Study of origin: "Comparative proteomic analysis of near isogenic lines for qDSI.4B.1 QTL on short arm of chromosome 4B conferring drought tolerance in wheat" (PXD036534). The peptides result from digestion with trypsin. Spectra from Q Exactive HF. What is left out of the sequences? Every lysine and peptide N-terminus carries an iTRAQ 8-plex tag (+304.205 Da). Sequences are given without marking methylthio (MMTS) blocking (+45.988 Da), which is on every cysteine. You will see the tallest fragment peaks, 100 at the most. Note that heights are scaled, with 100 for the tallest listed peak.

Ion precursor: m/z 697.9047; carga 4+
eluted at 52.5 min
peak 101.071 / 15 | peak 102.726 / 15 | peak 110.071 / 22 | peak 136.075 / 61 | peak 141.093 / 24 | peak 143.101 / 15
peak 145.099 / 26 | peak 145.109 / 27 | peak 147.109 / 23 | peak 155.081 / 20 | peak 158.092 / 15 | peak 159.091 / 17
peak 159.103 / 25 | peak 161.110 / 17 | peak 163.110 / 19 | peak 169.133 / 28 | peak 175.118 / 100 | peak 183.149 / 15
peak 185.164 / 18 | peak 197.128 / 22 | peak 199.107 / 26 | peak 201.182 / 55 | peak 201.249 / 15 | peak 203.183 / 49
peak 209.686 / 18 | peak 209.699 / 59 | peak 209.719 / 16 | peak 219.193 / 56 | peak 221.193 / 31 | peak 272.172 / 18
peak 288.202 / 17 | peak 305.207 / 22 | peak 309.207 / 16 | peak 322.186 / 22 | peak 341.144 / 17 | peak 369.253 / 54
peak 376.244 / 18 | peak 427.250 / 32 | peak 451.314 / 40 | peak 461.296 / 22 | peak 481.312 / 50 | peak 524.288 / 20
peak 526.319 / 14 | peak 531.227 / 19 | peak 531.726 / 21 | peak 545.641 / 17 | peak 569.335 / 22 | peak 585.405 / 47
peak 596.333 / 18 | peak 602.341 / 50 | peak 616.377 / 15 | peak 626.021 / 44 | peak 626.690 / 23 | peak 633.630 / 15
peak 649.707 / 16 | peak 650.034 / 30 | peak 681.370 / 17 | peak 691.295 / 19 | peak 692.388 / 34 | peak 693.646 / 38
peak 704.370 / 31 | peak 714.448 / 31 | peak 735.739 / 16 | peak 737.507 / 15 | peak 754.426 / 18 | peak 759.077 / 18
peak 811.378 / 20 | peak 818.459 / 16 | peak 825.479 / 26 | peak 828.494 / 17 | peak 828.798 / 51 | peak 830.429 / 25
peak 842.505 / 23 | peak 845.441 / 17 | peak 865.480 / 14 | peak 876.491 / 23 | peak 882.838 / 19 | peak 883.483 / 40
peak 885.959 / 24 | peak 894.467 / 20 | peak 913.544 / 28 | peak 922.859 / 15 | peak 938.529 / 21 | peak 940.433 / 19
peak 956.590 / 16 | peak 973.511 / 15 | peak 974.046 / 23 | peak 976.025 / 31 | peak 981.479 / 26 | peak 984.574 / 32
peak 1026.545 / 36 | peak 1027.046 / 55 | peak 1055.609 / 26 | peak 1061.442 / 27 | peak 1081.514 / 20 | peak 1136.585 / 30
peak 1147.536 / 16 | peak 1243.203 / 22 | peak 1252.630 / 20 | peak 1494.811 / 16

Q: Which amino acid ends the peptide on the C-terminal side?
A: Arginine, symbol R.

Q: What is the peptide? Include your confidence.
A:
* KTWGGRPENVAAAQEALLLR | 99%

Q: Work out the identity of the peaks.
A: {"y1": 175.118, "y2": 288.202, "y5": 585.405, "y6": 714.448, "y7": 842.505, "y8": 913.544, "y9": 984.574, "y10": 1055.609, "y14": 1494.811, "y18 2+": 976.025, "y19 2+": 1026.545, "b1": 737.507, "b1 2+": 369.253, "b9 3+": 545.641, "b11 3+": 602.341, "b12 2+": 938.529, "b12 3+": 626.021, "b13 2+": 974.046, "b13 3+": 649.707, "b14 3+": 692.388, "b16 3+": 759.077, "y1-NH3": 158.092, "y7-NH3": 825.479, "y11-NH3 2+": 569.335, "parent-NH3 4+": 693.646, "internal-PEN": 341.144, "internal-EALL": 427.250, "immonium Q": 101.071, "immonium W": 159.091, "y19 2+ isotope": 1027.046}